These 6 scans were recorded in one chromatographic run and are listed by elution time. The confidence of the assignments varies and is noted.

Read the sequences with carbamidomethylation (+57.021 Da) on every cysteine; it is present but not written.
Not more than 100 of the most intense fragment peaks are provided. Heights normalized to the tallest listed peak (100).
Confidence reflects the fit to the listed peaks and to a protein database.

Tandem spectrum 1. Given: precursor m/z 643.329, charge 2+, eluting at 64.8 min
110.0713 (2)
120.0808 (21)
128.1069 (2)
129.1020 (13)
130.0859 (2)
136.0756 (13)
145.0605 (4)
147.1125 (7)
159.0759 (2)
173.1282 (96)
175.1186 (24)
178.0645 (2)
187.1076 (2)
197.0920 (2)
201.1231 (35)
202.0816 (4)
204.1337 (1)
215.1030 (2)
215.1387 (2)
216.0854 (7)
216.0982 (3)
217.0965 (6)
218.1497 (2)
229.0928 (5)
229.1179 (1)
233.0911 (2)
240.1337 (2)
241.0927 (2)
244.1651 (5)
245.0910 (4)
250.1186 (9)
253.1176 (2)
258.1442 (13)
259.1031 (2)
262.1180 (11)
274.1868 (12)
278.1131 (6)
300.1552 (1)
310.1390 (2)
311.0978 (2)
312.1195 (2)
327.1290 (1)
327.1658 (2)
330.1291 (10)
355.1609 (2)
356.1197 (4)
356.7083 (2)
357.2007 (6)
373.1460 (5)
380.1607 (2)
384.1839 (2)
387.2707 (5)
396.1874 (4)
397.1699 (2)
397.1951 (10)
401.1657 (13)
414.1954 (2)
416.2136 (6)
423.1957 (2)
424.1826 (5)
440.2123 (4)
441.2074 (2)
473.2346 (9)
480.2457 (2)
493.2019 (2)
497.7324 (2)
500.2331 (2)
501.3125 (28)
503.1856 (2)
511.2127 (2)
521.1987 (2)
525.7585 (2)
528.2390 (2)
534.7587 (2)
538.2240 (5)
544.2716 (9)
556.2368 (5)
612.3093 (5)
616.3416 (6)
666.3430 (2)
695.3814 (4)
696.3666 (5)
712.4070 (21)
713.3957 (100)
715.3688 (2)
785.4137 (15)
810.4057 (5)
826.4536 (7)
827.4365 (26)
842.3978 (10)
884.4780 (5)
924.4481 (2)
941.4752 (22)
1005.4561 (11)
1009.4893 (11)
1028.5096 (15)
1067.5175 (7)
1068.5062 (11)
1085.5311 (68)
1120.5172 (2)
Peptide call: SLGSNNPN[Deamidated]NLVR
Confidence in the match: confident, 99%
Formula: C52H88N18O20; Precursor neutral mass: 1284.643 Da
Peak annotations: y1 at 175.12 | y2 at 274.19 | y3 at 387.27 | y4 at 501.31 | y5 at 616.34 | y6 at 713.40 | y6^2+ at 357.20 | y7 at 827.44 | y8 at 941.48 | y9 at 1028.51 | y10 at 1085.53 | b2 at 201.12 | b3 at 258.14 | y6-NH3 at 696.37 | y7-NH3 at 810.41 | y8-NH3 at 924.45 | y10-H2O at 1067.52 | y10-NH3 at 1068.51 | y10-NH3^2+ at 534.76 | b3-H2O at 240.13 | b4-H2O at 327.17 | b5-H2O at 441.21 | b6-NH3 at 556.24 | a2 at 173.13 | internal GS at 145.06 | internal SN at 202.08 | internal NN at 229.09 | internal GSN-H2O at 241.09 | internal GSN at 259.10 | internal NPN[Deamidated] at 327.13 | internal GSNN at 373.15 | internal PN[Deamidated]NL at 440.21

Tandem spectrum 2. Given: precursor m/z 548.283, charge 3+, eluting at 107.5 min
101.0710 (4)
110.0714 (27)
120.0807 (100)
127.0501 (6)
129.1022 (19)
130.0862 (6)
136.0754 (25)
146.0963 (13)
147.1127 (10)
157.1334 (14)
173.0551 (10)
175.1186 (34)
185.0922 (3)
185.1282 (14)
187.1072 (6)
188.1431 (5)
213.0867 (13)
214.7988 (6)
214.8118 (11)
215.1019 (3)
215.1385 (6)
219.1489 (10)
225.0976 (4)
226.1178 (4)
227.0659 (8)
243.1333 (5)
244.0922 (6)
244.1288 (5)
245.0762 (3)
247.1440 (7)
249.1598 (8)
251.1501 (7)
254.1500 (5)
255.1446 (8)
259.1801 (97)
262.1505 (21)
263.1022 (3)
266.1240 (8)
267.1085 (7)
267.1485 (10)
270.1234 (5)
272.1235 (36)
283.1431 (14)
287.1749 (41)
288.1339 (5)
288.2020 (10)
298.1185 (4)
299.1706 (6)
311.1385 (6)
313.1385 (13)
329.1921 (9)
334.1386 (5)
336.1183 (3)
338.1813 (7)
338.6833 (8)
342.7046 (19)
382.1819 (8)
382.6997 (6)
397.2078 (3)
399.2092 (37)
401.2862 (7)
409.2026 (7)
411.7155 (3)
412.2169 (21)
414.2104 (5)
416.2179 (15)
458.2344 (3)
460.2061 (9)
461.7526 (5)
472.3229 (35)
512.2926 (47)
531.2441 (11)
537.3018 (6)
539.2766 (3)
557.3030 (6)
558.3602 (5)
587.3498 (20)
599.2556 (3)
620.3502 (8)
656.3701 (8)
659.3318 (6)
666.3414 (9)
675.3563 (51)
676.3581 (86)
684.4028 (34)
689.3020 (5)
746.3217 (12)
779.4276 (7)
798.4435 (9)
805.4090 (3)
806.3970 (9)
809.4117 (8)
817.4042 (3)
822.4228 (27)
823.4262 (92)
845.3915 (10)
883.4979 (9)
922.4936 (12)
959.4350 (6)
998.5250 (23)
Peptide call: FFE[Methyl]HNGVNPDAIIR
Confidence in the match: fairly confident, 85%
Formula: C75H111N21O21; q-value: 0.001; Precursor neutral mass: 1641.827 Da
Peak annotations: y1 at 175.12 | y2 at 288.20 | y3 at 401.29 | y4 at 472.32 | y5 at 587.35 | y6 at 684.40 | y6^2+ at 342.70 | y7 at 798.44 | b4^2+ at 288.13 | b5 at 689.30 | b6 at 746.32 | b7 at 845.39 | b8 at 959.44 | y12-NH3^2+ at 666.34 | a2 at 267.15 | internal PDAI at 397.21 | imm(H) at 110.07 | imm(F) at 120.08

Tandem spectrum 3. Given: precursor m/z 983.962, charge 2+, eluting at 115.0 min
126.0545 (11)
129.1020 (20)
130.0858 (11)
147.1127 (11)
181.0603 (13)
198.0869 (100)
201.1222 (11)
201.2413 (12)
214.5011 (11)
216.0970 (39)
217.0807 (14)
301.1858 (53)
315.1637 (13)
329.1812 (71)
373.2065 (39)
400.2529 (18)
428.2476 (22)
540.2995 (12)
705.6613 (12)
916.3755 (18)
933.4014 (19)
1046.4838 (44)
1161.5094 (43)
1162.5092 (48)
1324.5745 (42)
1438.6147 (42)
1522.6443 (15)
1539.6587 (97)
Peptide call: GSALVTNYDIW[Dioxidation]NNNPEK
Confidence in the match: fairly confident, 85%
Formula: C85H127N23O31; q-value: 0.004; Precursor neutral mass: 1965.909 Da
Peak annotations: y1 at 147.11 | y3 at 373.21 | y7 at 933.40 | y8 at 1046.48 | y9 at 1161.51 | y10 at 1324.57 | y11 at 1438.61 | y12 at 1539.66 | b3 at 216.10 | b4 at 329.18 | b5 at 428.25 | y1-H2O at 129.10 | y1-NH3 at 130.09 | y7-NH3 at 916.38 | y12-NH3 at 1522.64 | b3-H2O at 198.09 | a4 at 301.19 | a5 at 400.25 | internal VT at 201.12 | internal VTN at 315.16 | y9 13C at 1162.51

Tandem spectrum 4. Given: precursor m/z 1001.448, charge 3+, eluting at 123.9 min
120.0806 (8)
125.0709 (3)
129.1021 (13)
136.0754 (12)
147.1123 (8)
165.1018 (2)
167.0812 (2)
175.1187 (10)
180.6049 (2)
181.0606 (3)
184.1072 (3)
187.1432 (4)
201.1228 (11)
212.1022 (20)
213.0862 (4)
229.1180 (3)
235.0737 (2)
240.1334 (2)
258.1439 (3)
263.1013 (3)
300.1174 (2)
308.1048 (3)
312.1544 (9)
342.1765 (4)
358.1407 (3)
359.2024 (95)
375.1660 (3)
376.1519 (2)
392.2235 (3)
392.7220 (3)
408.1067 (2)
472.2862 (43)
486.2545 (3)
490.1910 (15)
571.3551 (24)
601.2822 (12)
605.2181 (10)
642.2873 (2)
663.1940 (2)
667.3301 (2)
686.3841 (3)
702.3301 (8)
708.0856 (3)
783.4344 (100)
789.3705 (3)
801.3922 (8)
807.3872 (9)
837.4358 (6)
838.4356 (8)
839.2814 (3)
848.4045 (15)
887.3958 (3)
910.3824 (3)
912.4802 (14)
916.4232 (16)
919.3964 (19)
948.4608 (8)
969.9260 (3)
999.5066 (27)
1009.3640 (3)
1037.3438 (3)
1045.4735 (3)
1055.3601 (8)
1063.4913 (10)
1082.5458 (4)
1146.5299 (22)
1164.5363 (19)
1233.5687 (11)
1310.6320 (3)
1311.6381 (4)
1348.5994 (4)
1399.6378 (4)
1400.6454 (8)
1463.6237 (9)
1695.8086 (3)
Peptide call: DLEKDTVDFTPNYDDSM[Oxidation]SEPDVLPSR isolated at M+1
Confidence in the match: confident, 99%
Formula: C127H193N31O51S; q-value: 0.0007; Precursor neutral mass: 3001.322 Da (M+1 peak)
Peak annotations: y1 at 175.12 | y3 at 359.20 | y4 at 472.29 | y5 at 571.36 | y6 at 686.38 | y7 at 783.43 | y7^2+ at 392.22 | y8 at 912.48 | y9 at 999.51 | y11 at 1233.57 | y12 at 1348.60 | y13 at 1463.62 | y16^2+ at 919.40 | y17^2+ at 969.93 | b2 at 229.12 | b4 at 486.25 | b5 at 601.28 | b6 at 702.33 | b7 at 801.39 | b8 at 916.42 | b9 at 1063.49 | b10 at 1164.54 | y3-NH3 at 342.18 | y10-CH4SO at 1082.55 | y13-CH4SO at 1399.64 | y16-CH4SO^2+ at 887.40 | y16-H2O^2+ at 910.38 | b9-H2O at 1045.47 | a2 at 201.12 | internal PN-CO at 184.11 | internal PN at 212.10 | internal PD at 213.09 | internal SM[Oxidation] at 235.07 | internal EK-H2O at 240.13 | internal EK at 258.14 | internal DF at 263.10 | internal PDV at 312.15 | internal PNY at 375.17 | internal PNYD at 490.19 | internal PNYDD at 605.22 | imm(F) at 120.08 | imm(Y) at 136.08 | y7^2+ 13C at 392.72 | y13-CH4SO 13C at 1400.65

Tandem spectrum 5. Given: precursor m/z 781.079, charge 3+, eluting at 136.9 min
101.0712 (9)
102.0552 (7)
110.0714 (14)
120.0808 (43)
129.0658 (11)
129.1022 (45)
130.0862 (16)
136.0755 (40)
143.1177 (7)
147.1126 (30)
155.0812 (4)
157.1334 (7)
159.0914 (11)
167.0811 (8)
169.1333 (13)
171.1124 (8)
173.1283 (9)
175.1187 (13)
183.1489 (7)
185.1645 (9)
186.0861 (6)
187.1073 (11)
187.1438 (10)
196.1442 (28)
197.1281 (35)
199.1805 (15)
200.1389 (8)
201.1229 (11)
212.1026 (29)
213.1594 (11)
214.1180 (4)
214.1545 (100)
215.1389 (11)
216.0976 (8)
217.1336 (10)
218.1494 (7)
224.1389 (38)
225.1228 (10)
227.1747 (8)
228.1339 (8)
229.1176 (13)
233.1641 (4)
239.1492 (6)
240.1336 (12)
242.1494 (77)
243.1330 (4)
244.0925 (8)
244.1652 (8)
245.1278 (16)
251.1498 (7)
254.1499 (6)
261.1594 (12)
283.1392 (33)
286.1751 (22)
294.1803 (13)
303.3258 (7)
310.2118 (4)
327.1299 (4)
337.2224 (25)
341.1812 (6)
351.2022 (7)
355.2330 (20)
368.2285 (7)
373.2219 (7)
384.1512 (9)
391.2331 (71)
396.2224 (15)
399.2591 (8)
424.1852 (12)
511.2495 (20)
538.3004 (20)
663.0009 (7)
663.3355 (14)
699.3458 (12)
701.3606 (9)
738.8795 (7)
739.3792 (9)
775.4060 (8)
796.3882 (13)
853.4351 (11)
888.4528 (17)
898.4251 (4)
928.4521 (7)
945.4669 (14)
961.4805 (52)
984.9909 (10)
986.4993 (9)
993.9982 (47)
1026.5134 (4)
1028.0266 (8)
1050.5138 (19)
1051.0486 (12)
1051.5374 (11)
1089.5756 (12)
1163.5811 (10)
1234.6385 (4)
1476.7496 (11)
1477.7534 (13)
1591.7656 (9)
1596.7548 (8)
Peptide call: no peptide assigned
Precursor neutral mass: 2340.215 Da

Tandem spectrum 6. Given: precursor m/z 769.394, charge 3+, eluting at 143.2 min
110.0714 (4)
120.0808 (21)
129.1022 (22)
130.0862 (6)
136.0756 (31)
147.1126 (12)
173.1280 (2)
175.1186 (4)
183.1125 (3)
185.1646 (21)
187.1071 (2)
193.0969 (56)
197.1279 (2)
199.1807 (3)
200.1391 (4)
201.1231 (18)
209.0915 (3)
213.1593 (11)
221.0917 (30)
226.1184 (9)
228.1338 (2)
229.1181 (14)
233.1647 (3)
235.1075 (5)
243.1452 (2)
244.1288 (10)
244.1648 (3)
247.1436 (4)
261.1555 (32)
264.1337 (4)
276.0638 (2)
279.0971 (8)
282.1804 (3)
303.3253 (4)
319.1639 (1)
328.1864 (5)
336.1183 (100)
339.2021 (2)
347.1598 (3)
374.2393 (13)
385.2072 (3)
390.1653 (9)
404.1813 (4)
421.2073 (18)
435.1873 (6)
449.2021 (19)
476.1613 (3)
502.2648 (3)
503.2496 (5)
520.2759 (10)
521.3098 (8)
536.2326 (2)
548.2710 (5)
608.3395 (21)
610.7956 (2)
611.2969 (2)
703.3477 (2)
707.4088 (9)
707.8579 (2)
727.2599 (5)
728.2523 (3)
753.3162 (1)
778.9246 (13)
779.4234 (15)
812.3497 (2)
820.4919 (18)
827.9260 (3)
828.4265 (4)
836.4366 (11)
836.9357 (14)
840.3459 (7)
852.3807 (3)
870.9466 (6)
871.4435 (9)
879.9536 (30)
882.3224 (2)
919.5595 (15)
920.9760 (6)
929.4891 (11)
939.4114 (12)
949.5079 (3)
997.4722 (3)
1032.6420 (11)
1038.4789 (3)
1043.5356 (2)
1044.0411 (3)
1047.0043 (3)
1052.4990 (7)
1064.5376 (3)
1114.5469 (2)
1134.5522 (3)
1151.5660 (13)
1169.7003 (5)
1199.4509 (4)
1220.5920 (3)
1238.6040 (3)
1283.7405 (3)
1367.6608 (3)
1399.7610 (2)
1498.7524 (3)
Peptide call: GYDLVSN[Deamidated]GTDNHLVLVSFLNK
Confidence in the match: fairly confident, 90%
Could also be: GYDLVSNGTDN[Deamidated]HLVLVSFLNK [doubtful, 5%]
The peaks do not settle the modification site.
Formula: C103H160N26O34; Precursor neutral mass: 2305.160 Da
Peak annotations under the best match: y1 at 147.11 | y2 at 261.16 | y3 at 374.24 | y4 at 521.31 | y5 at 608.34 | y6 at 707.41 | y7 at 820.49 | y8 at 919.56 | y9 at 1032.64 | y10 at 1169.70 | y11 at 1283.74 | y14^2+ at 778.92 | y15^2+ at 836.44 | y16^2+ at 879.95 | y17^2+ at 929.49 | y19^2+ at 1043.54 | b2 at 221.09 | b3 at 336.12 | b4 at 449.20 | b5 at 548.27 | y1-H2O at 129.10 | y1-NH3 at 130.09 | y2-H2O at 243.15 | y2-NH3 at 244.13 | y15-NH3^2+ at 827.93 | y16-H2O^2+ at 870.95 | y16-NH3^2+ at 871.44 | y17-NH3^2+ at 920.98 | a2 at 193.10 | a4 at 421.21 | a5 at 520.28 | internal LV-CO at 185.16 | internal VS at 187.11 | internal LN-CO at 200.14 | internal DL-CO at 201.12 | internal LV at 213.16 | internal LN at 228.13 | internal DL at 229.12 | internal SF at 235.11 | internal YD at 279.10 | internal DLV at 328.19 | imm(H) at 110.07 | imm(F) at 120.08 | imm(Y) at 136.08 | y14^2+ 13C at 779.42 | y15-NH3^2+ 13C at 828.43 | y15^2+ 13C at 836.94 | y19^2+ 13C at 1044.04

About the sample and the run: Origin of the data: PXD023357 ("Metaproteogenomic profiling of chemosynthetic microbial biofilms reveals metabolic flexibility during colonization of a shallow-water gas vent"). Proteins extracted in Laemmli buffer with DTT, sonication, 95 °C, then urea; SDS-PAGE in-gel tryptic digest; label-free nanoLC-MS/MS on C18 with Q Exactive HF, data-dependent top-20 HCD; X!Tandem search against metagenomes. The sample: organism: microbial mat metagenome (Epsilon- and Gammaproteobacteria); material: filamentous microbial biofilm; setting: shallow-water marine gas vent, about 3 m depth; extract: total protein, Laemmli buffer and urea, in-gel trypsin digest; method: label-free nanoLC-MS/MS, C18, Q Exactive HF, data-dependent acquisition. Protease used: trypsin.